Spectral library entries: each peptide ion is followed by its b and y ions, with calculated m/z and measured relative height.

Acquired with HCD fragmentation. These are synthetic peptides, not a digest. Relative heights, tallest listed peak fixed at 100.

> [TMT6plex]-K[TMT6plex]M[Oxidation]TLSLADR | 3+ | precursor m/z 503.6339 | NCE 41
175.119   100% "y(1)+"
290.146   3% "y(2)+"
294.218   12% "b(1)++"
361.183   4% "y(3)+"
367.735   2% "b(2)++"
418.259   3% "b(3)++"
474.267   7% "y(4)+"
474.801   5% "b(4)++"
518.317   13% "b(5)++"
561.299   14% "y(5)+"
574.859   4% "b(6)++"
587.428   2% "b(1)+"
610.378   1% "b(7)++"
667.891   3% "b(8)++"
674.383   39% "y(6)+"
775.431   9% "y(7)+"

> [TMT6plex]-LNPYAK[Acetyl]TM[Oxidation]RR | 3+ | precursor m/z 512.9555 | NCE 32
166.114   7% "y(2)++"
175.119   30% "y(1)+"
239.631   1% "y(3)++"
290.155   1% "y(4)++"
331.220   2% "y(2)+"
343.254   11% "b(1)+"
410.727   1% "y(6)++"
457.297   100% "b(2)+"
479.782   2% "b(6)++"
530.305   1% "b(7)++"
540.785   3% "y(8)++"
554.350   2% "b(3)+"
579.303   1% "y(4)+"
597.806   4% "y(9)++"
681.874   4% "b(9)++"
717.413   8% "b(4)+"
788.450   8% "b(5)+"
958.556   1% "b(6)+"

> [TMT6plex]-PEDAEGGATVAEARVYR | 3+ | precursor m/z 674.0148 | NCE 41
175.119   95% "y(1)+"
332.698   76% "y(5)++"
338.182   15% "y(2)+"
437.251   22% "y(3)+"
456.266   20% "b(2)+"
482.272   13% "y(8)++"
532.796   8% "y(9)++"
571.292   100% "b(3)+"
596.825   7% "y(11)++"
625.336   21% "y(12)++"
642.330   55% "b(4)+"
664.389   15% "y(5)+"
689.857   9% "y(13)++"
725.376   63% "y(14)++"
771.372   37% "b(5)+"
782.889   15% "y(15)++"
792.397   18% "b(14)++"
793.432   7% "y(6)+"
828.394   24% "b(6)+"
864.469   15% "y(7)+"
885.415   64% "b(7)+"
923.463   23% "b(16)++"
956.452   32% "b(8)+"
1057.500   22% "b(9)+"